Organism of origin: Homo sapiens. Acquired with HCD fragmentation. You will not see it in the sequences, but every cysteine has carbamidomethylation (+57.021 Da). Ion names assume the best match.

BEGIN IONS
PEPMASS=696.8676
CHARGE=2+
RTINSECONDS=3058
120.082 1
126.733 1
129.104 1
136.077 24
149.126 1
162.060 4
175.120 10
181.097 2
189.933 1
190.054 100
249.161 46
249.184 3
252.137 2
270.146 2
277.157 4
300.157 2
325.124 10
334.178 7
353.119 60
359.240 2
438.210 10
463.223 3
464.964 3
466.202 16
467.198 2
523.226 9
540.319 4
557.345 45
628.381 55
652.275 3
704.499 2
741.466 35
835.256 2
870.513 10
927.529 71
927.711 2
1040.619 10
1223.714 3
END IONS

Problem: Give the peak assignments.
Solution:
136.077 Imm-Y
162.060 a1
175.120 y1
190.054 b1
249.161 int(YI-CO)
252.137 int(APT-H2O)
270.146 int(APT)
277.157 int(YI)
300.157 int(IGE)
325.124 a2
334.178 int(YIG)
353.119 b2
359.240 y3
438.210 a3
463.223 int(YIGE)
466.202 b3
523.226 b4
540.319 y5-NH3
557.345 y5
628.381 y6
652.275 b5
741.466 y7
870.513 y8
927.529 y9
1040.619 y10

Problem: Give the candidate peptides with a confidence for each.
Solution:
1. (+42.01)-M(+15.99)YIGEIAPTALR (prob. 99%)

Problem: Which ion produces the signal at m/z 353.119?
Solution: At m/z 353.119 the ion is b2, which denotes the first 2 residues (MY), charge 1+.

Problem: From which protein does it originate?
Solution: Solute carrier family 2, facilitated glucose transporter member 2 (SLC2A2, P11168), residues 174 to 185.

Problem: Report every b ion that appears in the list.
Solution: b1, b2, b3, b4 and b5.

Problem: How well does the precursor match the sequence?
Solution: Using the theoretical m/z of 696.8632, one obtains an error of +6.3 ppm.